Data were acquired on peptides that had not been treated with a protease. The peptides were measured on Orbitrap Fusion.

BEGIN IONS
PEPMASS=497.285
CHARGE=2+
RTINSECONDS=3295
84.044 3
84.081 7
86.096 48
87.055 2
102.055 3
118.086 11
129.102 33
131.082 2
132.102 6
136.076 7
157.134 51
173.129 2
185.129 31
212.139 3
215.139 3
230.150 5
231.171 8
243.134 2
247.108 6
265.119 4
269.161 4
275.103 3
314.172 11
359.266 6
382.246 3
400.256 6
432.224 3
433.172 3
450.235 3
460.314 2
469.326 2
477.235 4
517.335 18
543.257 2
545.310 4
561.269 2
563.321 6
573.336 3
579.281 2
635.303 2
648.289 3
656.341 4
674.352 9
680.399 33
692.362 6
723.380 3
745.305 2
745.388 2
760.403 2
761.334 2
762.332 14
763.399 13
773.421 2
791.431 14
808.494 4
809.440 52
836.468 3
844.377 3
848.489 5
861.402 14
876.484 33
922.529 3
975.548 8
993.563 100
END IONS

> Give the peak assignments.
precursor (993.563) | y7 (809.440) | a2 (157.134) | Imm-L/I (86.096) | b8 (876.484) | y6 (680.399) | b2 (185.129) | y5 (517.335) | y7-H2O (791.431) | b7 (763.399) | b3 (314.172) | y1 (118.086) | y2 (231.171) | Imm-K-NH3 (84.081) | Imm-Y (136.076) | int GTKL (400.256) | y3 (359.266) | int TK (230.150) | a8 (848.489) | b4 (477.235) | y8 (922.529) | Imm-E (102.055) | Imm-E-H2O (84.044) | int TK-H2O (212.139) | int LE-CO (215.139) | int YGTK (450.235) | y4 (460.314) | int LE (243.134) | b6 (635.303) | b7-H2O (745.388)

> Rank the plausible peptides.
ALEYGTKLV - almost certain, 99%

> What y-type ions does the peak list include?
y1, y2, y3, y4, y5, y6, y7 and y8.

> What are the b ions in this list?
b2, b3, b4, b6, b7 and b8.

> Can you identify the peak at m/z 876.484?
The peak at m/z 876.484 belongs to b8, i.e. the first 8 residues (ALEYGTKL), charge 1+.